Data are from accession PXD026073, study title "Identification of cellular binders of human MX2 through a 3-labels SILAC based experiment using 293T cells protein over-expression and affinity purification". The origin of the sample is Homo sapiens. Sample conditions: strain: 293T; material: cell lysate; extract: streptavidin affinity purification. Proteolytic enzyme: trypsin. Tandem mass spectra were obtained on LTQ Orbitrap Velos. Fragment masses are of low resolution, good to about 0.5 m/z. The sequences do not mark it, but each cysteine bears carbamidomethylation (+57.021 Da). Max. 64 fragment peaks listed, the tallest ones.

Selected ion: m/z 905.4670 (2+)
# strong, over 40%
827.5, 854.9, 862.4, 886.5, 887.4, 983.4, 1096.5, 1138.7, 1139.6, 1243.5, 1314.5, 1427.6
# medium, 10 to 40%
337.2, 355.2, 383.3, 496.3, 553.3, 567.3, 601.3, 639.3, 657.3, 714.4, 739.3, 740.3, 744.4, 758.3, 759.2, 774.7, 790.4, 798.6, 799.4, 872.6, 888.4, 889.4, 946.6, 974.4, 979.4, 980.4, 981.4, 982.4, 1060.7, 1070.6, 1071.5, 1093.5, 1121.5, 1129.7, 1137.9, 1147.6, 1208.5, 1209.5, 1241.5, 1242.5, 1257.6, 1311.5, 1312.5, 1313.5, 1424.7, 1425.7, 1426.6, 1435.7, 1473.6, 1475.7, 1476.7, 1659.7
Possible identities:
  VLGILAM(ox)IDEGETDWK(+4)	confident
Elemental formula: C80H124[2H]4N18O27S
Bond coverage: 10 of 15
From protein: Inorganic pyrophosphatase (PPA1, Q15181)
Position in protein: 140-155
Protein's organism: Homo sapiens
Order taken from the database: V1-L2, G3-I4, D9-E10, G11-E12, T13-D14
Fragment annotation: {"y2": 337.2, "a4": 355.2, "b4": 383.3, "b5": 496.3, "y4": 553.3, "b6": 567.3, "b7": 714.4, "y6": 739.3, "y6 M+1": 740.3, "y14-H2O++": 790.4, "y14++": 799.4, "b8": 827.5, "y8": 983.4, "b10": 1071.5, "y9": 1096.5, "y10": 1243.5, "b12": 1257.6, "y11": 1314.5, "y12": 1427.6, "b14": 1473.6, "b15": 1659.7}